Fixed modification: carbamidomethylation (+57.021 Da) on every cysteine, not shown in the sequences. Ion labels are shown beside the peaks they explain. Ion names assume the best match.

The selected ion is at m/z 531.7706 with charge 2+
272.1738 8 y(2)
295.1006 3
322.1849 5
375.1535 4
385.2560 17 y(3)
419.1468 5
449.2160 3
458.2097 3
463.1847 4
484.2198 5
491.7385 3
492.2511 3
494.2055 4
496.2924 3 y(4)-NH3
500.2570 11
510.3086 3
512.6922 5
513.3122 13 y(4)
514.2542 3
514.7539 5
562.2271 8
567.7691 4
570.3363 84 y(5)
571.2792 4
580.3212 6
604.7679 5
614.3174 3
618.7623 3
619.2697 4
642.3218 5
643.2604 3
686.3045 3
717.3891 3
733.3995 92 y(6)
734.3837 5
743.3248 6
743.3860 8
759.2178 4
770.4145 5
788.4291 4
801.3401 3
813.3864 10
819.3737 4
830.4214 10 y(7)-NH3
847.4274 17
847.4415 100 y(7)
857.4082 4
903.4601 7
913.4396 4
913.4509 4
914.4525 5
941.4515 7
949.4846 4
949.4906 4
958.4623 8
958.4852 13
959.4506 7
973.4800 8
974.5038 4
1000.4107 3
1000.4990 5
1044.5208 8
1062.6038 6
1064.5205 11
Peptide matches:
- NTNYGQLPR | high, 99%
PTMs: none
Formula: C45H71N15O15
Mass error: +1.2 ppm
Intensity explained: 52%
Cleavages seen: 6 of 8
Observed mass: 1061.527 Da
Order not fixed by the main ion series: N1-T2, P8-R9

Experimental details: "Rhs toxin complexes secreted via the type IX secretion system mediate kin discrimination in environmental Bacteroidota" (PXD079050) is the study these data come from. The sample was taken from Chryseobacterium nematophagum. Proteolytic enzyme: trypsin. The spectra were recorded on timsTOF HT.